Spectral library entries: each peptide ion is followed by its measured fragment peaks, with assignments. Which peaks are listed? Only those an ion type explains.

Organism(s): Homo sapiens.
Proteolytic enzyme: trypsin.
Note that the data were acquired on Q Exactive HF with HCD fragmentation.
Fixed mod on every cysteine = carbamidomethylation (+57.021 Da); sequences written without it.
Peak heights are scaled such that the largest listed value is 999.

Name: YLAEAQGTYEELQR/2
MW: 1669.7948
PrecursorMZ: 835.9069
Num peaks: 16
136.076 966 immonium Y
175.119 415 y1
249.160 967 a2
272.124 178 internal AEA
277.155 701 b2
348.192 342 b3
416.262 142 y3
545.304 169 y4
674.346 169 y5
938.459 184 y7
995.478 999 y8
1106.508 256 y9-NH3
1123.536 431 y9
1194.577 570 y10
1323.616 271 y11
1394.658 391 y12
Estimated confidence: very strong